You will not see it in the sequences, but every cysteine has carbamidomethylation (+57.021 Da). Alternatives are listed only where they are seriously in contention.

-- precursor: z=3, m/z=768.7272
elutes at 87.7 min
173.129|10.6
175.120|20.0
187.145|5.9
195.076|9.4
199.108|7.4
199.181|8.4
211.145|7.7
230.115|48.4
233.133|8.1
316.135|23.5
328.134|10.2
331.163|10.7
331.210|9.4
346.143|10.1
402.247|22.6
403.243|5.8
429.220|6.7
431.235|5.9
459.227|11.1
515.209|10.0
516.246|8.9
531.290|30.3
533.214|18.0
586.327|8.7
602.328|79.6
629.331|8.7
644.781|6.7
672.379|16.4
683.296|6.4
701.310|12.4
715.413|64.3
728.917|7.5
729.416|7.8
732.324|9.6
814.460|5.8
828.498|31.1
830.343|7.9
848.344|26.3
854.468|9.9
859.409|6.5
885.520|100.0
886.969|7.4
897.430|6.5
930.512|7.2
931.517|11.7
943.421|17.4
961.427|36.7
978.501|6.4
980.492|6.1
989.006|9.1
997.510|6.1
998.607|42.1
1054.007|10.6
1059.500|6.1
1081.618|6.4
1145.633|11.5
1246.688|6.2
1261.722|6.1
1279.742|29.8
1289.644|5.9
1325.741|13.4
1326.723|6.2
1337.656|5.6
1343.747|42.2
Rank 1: TQTSDPAM(ox)LPTM(ox)IGLLAEAGVR
Certainty: 99%
Alternative assignments: none
Mods: oxidation on M8 and oxidation on M12
Formula: C97H166N26O34S2
Calculated mass: 2303.1501 Da
Bonds covered: 16 of 21
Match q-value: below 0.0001
From protein: D-3-phosphoglycerate dehydrogenase (PHGDH, O43175)
Species: Homo sapiens
Precursor neutral mass: 2303.160 Da
Order not fixed by the main ion series: T1-Q2, S4-A7, G20-V21
Ions assigned: y1 175.120, PT internal 199.108, LP internal 211.145, b2 230.115, PAM(ox) internal 316.135, PTM(ox)-H2O internal 328.134, b3 331.163, y3 331.210, PTM(ox) internal 346.143, y4 402.247, PAM(ox)L internal 429.220, M(ox)IGL internal 431.235, M(ox)LPT internal 459.227, b5-H2O 515.209, y5 531.290, y6 602.328, PTM(ox)IGL internal 629.331, y13²⁺ 672.379, b7-H2O 683.296, b7 701.310, y7 715.413, y14²⁺ 728.917, y14²⁺ 13C 729.416, y8 828.498, b8-H2O 830.343, b8 848.344, y9 885.520, b9-CH4SO 897.430, b9-H2O 943.421, b9 961.427, y19-H2O²⁺ 978.501, y10 998.607, y11 1145.633, y12 1246.688, y13-CH4SO 1279.742, y13-H2O 1325.741, y13-NH3 1326.723, y13 1343.747

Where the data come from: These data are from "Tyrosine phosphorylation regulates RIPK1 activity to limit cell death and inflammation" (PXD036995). Source species: Homo sapiens. Sample conditions: strain: HEK293T; material: cells; genotype: overexpression of Flag-tagged human RIPK1; treatment: anti-Flag pull-down of Flag-RIPK1; extract: anti-Flag immunoprecipitate, in-gel tryptic digest. Enzyme: trypsin. Mass spectrometer: Orbitrap Fusion. Fragmentation method: HCD.